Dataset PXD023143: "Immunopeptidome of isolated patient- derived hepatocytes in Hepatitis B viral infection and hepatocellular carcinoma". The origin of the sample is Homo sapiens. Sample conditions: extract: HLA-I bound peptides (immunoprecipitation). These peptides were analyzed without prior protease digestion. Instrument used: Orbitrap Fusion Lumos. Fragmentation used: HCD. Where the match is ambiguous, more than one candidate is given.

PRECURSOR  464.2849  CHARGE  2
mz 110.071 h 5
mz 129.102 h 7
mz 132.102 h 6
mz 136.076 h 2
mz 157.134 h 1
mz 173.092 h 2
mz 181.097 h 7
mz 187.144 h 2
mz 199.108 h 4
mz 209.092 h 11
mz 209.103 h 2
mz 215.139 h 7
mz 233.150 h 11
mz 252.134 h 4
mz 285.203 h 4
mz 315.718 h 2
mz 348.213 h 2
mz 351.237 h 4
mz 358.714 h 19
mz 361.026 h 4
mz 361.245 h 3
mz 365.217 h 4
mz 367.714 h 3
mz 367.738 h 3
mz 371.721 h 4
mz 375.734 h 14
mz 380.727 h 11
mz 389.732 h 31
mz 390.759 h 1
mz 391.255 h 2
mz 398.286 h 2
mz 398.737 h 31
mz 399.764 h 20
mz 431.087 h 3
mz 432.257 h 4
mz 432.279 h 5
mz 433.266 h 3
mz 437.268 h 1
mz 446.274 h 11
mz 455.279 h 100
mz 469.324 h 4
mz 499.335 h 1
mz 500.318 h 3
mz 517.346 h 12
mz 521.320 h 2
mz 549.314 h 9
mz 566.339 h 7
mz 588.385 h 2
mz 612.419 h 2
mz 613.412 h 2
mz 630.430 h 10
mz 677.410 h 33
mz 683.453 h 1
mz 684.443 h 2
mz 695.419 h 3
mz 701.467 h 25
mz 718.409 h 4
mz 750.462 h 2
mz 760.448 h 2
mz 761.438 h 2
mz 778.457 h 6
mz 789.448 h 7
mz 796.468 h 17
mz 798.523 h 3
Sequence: EPALRKTL, probability 99%
Theoretical neutral mass: 926.5549 Da | Precursor error: +0.4 ppm | Species: Homo sapiens | Residues the ladder does not order: none
Peak annotations:
mz 110.071 h 5 label ?
mz 129.102 h 7 label ?
mz 132.102 h 6 label y1
mz 136.076 h 2 label ?
mz 157.134 h 1 label ?
mz 173.092 h 2 label ?
mz 181.097 h 7 label ?
mz 187.144 h 2 label ?
mz 199.108 h 4 label a2
mz 209.092 h 11 label b2-H2O
mz 209.103 h 2 label ?
mz 215.139 h 7 label y2-H2O
mz 233.150 h 11 label y2
mz 252.134 h 4 label ?
mz 285.203 h 4 label int RK
mz 315.718 h 2 label y5²⁺
mz 348.213 h 2 label b6²⁺
mz 351.237 h 4 label y6²⁺
mz 358.714 h 19 label ?
mz 361.026 h 4 label ?
mz 361.245 h 3 label y3
mz 365.217 h 4 label ?
mz 367.714 h 3 label ?
mz 367.738 h 3 label ?
mz 371.721 h 4 label ?
mz 375.734 h 14 label ?
mz 380.727 h 11 label ?
mz 389.732 h 31 label b7-H2O²⁺
mz 390.759 h 1 label y7-H2O²⁺
mz 391.255 h 2 label y7-NH3²⁺
mz 398.286 h 2 label int LRK
mz 398.737 h 31 label b7²⁺
mz 399.764 h 20 label y7²⁺
mz 431.087 h 3 label ?
mz 432.257 h 4 label ?
mz 432.279 h 5 label ?
mz 433.266 h 3 label ?
mz 437.268 h 1 label ?
mz 446.274 h 11 label ?
mz 455.279 h 100 label p-H2O²⁺
mz 469.324 h 4 label int ALRK
mz 499.335 h 1 label y4-H2O
mz 500.318 h 3 label y4-NH3
mz 517.346 h 12 label y4
mz 521.320 h 2 label ?
mz 549.314 h 9 label b5-H2O
mz 566.339 h 7 label ?
mz 588.385 h 2 label ?
mz 612.419 h 2 label y5-H2O
mz 613.412 h 2 label ?
mz 630.430 h 10 label y5
mz 677.410 h 33 label b6-H2O
mz 683.453 h 1 label y6-H2O
mz 684.443 h 2 label y6-NH3
mz 695.419 h 3 label b6
mz 701.467 h 25 label y6
mz 718.409 h 4 label ?
mz 750.462 h 2 label ?
mz 760.448 h 2 label ?
mz 761.438 h 2 label ?
mz 778.457 h 6 label b7-H2O
mz 789.448 h 7 label ?
mz 796.468 h 17 label b7
mz 798.523 h 3 label y7